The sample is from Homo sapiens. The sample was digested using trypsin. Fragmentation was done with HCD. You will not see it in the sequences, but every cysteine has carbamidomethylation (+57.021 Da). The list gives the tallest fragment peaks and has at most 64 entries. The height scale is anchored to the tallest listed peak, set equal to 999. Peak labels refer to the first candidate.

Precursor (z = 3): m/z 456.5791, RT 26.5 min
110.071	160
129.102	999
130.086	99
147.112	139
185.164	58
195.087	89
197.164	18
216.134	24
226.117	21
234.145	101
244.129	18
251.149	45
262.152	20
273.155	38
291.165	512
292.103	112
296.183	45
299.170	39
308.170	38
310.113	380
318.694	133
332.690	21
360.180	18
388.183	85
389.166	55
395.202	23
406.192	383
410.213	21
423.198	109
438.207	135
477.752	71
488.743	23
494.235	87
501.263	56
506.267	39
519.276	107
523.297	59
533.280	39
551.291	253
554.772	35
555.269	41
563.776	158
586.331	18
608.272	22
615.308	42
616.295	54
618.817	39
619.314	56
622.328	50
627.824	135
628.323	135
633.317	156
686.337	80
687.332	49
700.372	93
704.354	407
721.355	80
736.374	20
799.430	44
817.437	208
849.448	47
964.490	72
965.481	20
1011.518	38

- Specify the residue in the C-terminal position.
  Lysine, K.

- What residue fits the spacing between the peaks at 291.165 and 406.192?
  Spacing 115.027 -> asparagine (N) with deamidation, residue mass 115.027.

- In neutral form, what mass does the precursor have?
  Mass (neutral) 1366.715 Da, computed as (m/z − 1.00728) × 3.

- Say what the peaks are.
  147.112 [y1], 234.145 [y2], 291.165 [y3], 406.192 [y4], 519.276 [y5], 633.317 [y6], 704.354 [y7], 817.437 [y8], 477.752 [y9++], 1011.518 [y10], 506.267 [y10++], 563.776 [y11++], 627.824 [y12++], 551.291 [b5], 332.690 [b6++], 849.448 [b8], 129.102 [y1-H2O], 130.086 [y1-NH3], 216.134 [y2-H2O], 273.155 [y3-H2O], 388.183 [y4-H2O], 389.166 [y4-NH3], 195.087 [y4-NH3++], 501.263 [y5-H2O], 615.308 [y6-H2O], 616.295 [y6-NH3], 687.332 [y7-NH3], 799.430 [y8-H2O], 554.772 [y11-H2O++], 618.817 [y12-H2O++], 619.314 [y12-NH3++], 533.280 [b5-H2O], 523.297 [a5], 244.129 [internal-KD], 251.149 [internal-HL], 299.170 [internal-LAN], 308.170 [internal-GHL], 310.113 [internal-DGH], 423.198 [internal-DGHL], 438.207 [internal-KDGH], 110.071 [H immonium], 555.269 [y11-H2O++ 13C], 628.323 [y12++ 13C]

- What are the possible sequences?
  IKDGHLANLN(deam)GSK
Reliability: secure
Other candidates: none

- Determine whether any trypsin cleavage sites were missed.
  Yes: after K2 (1 in all).

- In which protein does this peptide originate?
  Transcription termination factor 2, mitochondrial (MTERF2, Q49AM1), residues 344 to 356.

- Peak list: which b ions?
  b5, b6 and b8.